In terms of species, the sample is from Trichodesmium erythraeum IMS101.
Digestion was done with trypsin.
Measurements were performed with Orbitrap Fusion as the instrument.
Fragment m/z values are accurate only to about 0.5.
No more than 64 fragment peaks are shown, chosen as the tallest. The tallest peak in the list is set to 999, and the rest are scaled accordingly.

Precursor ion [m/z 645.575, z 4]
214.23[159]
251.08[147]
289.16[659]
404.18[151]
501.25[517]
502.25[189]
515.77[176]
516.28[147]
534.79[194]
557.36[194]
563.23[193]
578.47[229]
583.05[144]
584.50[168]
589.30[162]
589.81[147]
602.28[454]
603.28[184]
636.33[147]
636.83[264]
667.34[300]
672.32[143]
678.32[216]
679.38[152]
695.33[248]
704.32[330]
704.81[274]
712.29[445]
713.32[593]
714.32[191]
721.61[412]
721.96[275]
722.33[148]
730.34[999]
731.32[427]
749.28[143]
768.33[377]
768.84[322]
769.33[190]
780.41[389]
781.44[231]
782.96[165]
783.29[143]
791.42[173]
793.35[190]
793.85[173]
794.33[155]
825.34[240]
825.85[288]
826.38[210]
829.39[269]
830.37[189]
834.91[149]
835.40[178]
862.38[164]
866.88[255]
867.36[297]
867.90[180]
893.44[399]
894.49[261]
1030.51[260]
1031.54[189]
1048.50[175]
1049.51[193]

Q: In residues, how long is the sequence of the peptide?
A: The peptide has 22 residues.

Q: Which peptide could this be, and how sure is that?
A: NRPWLILHM(+15.99)TEQNTVQTPDGGR (99%)

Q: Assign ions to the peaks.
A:
251.08	y5²⁺
289.16	y3
404.18	y4
501.25	y5
502.25	y5+i
515.77	b8²⁺
589.30	b9²⁺
602.28	y6
603.28	y6+i
667.34	b5
695.33	b11-H2O²⁺
704.32	b11²⁺
712.29	y7-H2O
713.32	y7-NH3
714.32	y7-NH3+i
730.34	y7
731.32	y7+i
768.33	b12²⁺
780.41	b6
781.44	b6+i
825.85	b13²⁺
829.39	y8
866.88	b14-H2O²⁺
893.44	b7
894.49	b7+i
1030.51	b8
1031.54	b8+i

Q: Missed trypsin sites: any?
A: There are none.